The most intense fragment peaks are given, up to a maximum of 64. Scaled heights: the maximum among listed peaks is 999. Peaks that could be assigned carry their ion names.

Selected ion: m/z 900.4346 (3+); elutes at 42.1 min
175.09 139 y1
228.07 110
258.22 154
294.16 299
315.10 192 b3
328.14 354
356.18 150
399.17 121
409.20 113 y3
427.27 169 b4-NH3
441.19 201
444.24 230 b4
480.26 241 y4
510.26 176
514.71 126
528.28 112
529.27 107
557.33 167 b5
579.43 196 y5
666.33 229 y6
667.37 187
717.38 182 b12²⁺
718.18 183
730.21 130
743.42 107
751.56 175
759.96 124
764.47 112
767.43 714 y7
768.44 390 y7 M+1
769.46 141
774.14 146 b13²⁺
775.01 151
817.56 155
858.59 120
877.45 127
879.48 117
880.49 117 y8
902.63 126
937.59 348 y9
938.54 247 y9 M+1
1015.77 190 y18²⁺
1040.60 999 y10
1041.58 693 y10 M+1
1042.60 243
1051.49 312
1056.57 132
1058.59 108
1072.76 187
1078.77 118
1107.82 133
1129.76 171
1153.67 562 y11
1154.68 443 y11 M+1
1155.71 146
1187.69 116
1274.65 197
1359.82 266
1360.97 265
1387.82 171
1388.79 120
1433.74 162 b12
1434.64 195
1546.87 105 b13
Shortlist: {"ADQELLM(ox)YSHDNIICGITSVAFSR": "99%"}
Mods: oxidation on M7 | Chemical formula: C116H183N31O39S2 | Theoretical neutral mass: 2698.2731 Da | Mass error: +3.3 ppm | Bonds covered: 15 of 23 | Source protein: Guanine nucleotide-binding protein G(I)/G(S)/G(T) subunit beta-2 (Gnb2, P62880) | Neutral mass: 2698.282 Da | Order taken from the database: A1-Q3, M7-N12, F22-S23

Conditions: The sample was prepared from Mus musculus. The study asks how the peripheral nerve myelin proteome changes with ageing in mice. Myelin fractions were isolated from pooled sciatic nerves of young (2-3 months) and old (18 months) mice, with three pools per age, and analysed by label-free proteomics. Sample details: strain: C57BL/6J; material: sciatic nerve myelin fraction (pooled nerves); extract: myelin isolated by sucrose gradient ultracentrifugation. The digesting enzyme was trypsin. The measurements used Orbitrap Fusion Lumos as the mass spectrometer and HCD for fragmentation. Fragment tolerance: 0.5 m/z.